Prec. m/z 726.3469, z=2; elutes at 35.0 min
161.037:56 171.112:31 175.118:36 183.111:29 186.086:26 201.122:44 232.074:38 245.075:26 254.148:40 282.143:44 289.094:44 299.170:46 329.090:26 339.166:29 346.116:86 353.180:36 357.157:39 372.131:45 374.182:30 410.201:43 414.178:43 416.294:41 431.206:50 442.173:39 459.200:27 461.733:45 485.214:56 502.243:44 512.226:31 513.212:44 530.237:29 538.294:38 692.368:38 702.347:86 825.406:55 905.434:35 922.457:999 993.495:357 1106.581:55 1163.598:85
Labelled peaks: {"175.118": "y1+ +R", "538.294": "y4+ +VTY", "825.406": "y7+ +GTE", "922.457": "y8+ +P", "461.733": "y8++", "993.495": "y9+ +A", "1106.581": "y10+ +L", "1163.598": "y11+ +G", "289.094": "b2+ +C[+57.0215]Q", "346.116": "b3+ +G", "459.200": "b4+ +L", "530.237": "b5+ +A", "905.434": "y8-NH3+", "329.090": "b3-NH3+", "442.173": "b4-NH3+", "512.226": "b5-H2O+", "513.212": "b5-NH3+", "431.206": "a4+", "502.243": "a5+", "171.112": "int. GL", "183.111": "int. VT-H2O", "186.086": "int. QG", "201.122": "int. VT", "299.170": "int. QGL"}
Candidates:
#1 C[+57.0215]QGLAPGTEVTYR (confidence 99%)
Modifications: carbamidomethylation on C1
Molecular formula: C61H98N18O21S
Mass error: -5.7 ppm
Explained intensity: 77%
From protein: Interleukin-12 receptor subunit beta-1 (IL12RB1, P42701)
Protein positions: 271-283
Precursor neutral mass: 1450.679 Da

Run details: The biological material was derived from Homo sapiens. Which fragmentation method? HCD.